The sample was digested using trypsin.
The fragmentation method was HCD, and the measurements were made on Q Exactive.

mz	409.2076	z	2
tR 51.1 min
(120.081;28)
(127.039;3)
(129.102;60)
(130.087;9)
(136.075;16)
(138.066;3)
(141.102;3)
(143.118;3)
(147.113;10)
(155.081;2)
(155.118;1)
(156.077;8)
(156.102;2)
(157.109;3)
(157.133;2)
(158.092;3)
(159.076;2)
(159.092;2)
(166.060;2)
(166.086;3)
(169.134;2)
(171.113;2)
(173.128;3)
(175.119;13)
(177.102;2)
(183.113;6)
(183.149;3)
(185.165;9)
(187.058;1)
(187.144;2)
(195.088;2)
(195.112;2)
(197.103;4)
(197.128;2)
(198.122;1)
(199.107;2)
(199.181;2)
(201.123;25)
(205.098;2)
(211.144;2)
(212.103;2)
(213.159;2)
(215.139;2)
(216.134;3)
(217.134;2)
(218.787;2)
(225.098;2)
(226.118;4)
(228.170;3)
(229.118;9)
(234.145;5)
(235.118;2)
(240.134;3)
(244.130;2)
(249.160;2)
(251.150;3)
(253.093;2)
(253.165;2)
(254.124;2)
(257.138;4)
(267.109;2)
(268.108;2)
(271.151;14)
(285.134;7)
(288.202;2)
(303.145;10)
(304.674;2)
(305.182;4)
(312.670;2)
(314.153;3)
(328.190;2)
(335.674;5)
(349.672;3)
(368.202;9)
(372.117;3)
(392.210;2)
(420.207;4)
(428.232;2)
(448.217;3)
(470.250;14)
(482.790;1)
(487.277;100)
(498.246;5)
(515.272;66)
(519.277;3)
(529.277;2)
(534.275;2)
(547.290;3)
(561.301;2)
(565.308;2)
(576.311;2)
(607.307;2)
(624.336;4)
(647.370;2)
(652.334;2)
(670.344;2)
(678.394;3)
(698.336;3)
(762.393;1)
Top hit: RGGPFHF
ID confidence: 90%
Modifications: none
Chemical formula: C39H52N12O8
Matched intensity: 42%
Bond coverage: 4 of 6
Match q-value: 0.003
Neutral mass: 816.401 Da
Cleavage: one end was not made by the enzyme
Residues whose order the peaks leave open: R1-G3
Fragment annotation:
m/z 487.277: a5
m/z 515.272: b5
m/z 120.081: immonium F
m/z 271.151: b3
m/z 303.145: y2
m/z 368.202: b4
m/z 285.134: y2-H2O
m/z 498.246: b5-NH3
m/z 624.336: a6
m/z 197.103: b2-NH3
m/z 166.086: y1
m/z 652.334: b6
m/z 254.124: b3-NH3
m/z 212.103: int. GGP